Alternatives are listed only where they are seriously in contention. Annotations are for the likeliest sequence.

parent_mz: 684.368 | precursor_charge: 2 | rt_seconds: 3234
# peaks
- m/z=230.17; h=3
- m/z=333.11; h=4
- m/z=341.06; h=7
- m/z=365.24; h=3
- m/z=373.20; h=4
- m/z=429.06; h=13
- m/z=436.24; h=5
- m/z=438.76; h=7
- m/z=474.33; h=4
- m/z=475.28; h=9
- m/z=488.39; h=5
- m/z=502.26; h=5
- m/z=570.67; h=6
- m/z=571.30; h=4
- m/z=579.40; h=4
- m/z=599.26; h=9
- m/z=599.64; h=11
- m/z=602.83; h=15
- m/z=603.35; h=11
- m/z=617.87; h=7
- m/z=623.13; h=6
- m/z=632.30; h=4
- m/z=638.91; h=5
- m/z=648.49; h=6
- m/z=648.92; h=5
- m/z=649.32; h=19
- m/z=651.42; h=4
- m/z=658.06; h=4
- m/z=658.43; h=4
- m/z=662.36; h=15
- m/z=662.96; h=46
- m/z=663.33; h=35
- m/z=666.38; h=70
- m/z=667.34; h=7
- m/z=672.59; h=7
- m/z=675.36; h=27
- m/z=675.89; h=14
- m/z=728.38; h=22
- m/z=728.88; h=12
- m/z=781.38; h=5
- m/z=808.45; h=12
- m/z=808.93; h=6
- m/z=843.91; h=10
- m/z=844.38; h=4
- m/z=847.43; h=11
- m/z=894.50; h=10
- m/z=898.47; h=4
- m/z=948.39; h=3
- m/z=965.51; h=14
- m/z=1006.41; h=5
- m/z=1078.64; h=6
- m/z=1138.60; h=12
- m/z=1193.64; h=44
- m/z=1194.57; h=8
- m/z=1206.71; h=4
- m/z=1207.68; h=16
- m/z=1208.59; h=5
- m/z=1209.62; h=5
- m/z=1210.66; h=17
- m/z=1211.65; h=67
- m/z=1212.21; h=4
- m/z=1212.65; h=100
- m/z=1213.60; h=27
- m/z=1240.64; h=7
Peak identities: 474.33 (y4) | 475.28 (y8^2) | 579.40 (b3) | 662.36 (b4-H2O) | 675.36 (prec-H2O^2) | 781.38 (b5) | 894.50 (b6) | 965.51 (b7) | 1006.41 (y9) | 1078.64 (b8) | 1193.64 (b9) | 1194.57 (b9+i)
Putative IDs:
1. [+304.2071]-GGC[+57.0215]TTLALDR (confidence 90%)
Modifications: a TMTpro tag on the N-terminus and carbamidomethylation on C3
Elemental formula: C50[13C]7H99N15[15N]2O19S
Explained intensity: 18%
Backbone bonds with an ion: 8 of 9
Species: Streptomyces formicae
Precursor neutral mass: 1366.721 Da
Residues the ladder does not order: none

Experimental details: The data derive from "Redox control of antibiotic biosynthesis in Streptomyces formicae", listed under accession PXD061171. Organism: Streptomyces formicae. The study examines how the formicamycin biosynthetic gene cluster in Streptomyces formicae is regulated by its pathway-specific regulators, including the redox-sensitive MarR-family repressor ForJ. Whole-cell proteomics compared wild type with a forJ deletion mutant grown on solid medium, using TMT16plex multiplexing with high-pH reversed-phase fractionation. The sample: material: whole-cell biomass; medium: SFM agar; time: 5 days growth. enzyme=trypsin. Acquisition details: instrument Orbitrap Eclipse, fragmentation CID. Fragments were measured at unit resolution, so match them within 0.5 m/z.